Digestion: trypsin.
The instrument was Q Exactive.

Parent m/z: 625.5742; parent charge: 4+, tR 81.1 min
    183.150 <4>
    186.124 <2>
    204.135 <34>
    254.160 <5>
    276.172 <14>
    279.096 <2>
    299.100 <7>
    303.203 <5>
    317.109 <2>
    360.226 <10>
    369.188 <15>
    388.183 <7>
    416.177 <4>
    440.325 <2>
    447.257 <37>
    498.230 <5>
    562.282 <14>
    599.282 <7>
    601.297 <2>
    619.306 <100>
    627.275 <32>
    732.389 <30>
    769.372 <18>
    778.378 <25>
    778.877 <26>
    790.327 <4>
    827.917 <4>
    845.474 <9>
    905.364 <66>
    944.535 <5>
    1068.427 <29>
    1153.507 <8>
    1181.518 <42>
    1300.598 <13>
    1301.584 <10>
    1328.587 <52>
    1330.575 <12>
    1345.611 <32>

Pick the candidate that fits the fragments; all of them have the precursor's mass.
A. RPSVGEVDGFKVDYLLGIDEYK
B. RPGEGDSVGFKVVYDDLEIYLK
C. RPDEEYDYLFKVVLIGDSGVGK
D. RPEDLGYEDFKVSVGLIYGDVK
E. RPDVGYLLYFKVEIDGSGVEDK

Candidate C. Count of matched b and y ions: 1 for A, 2 for B, 19 for C, 2 for D and 2 for E.

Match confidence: high, 99%
Fragment matches: 186.124 -> y2-18, 204.135 -> y2, 254.160 -> b2, 276.172 -> internal FK, 279.096 -> internal YD, 303.203 -> y3, 317.109 -> internal GDSG, 360.226 -> y4, 369.188 -> b3, 440.325 -> internal KVVL, 447.257 -> y5, 498.230 -> b4, 562.282 -> y6, 599.282 -> a5, 601.297 -> y7-18, 619.306 -> y7, 627.275 -> b5, 732.389 -> y8, 769.372 -> b12-18(2+), 778.378 -> b12(2+), 778.877 -> b12(2+) iso1, 827.917 -> b13(2+), 845.474 -> y9, 905.364 -> b7, 944.535 -> y10, 1068.427 -> b8, 1181.518 -> b9, 1328.587 -> b10